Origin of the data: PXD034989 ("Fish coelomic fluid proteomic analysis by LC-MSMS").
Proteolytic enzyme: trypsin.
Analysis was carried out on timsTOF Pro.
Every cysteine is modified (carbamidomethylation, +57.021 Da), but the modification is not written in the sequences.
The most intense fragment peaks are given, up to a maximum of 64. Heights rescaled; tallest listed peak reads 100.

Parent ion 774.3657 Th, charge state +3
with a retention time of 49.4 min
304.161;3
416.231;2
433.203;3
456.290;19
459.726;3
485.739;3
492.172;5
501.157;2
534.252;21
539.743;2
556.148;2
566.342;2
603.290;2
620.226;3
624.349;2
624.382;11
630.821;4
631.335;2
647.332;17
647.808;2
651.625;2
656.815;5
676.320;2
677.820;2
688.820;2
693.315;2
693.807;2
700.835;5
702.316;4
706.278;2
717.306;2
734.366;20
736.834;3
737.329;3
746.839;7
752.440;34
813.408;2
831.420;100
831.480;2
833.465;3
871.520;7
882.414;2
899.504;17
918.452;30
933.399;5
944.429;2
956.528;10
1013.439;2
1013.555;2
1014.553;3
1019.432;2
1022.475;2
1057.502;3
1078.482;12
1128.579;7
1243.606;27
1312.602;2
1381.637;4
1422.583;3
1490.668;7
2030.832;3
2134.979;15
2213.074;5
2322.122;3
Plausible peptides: {"SVLRPAQFGGDDCSPSLTEER": "almost certain, 99%"}
Calculated mass: 2320.0754 Da | Precursor mass error: -0.0 ppm | Intensity explained: 79% | Bond coverage: 16 of 20 | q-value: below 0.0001 | Order not shown by the fragments: S1-V2, L3-R4, P5-A6, E20-R21
Fragment ions:
y7 831.420
b7 752.440
y8 918.452
b12 1243.606
y4 534.252
y6 734.366
b4 456.290
b8 899.504
y5 647.332
y19 2134.979
y9 1078.482
b6 624.382
b9 956.528
b11 1128.579
b14 1490.668
y17 2+ 933.399
b13 2+ 702.316
b14-NH3 2+ 737.329
y2 304.161
b14-H2O 2+ 736.834
y8 2+ 459.726
y3 433.203
b10 13C 1014.553
y13 1422.583
y7-H2O 813.408
b10 1013.555
b13-H2O 2+ 693.315
b13-NH3 2+ 693.807
y9 2+ 539.743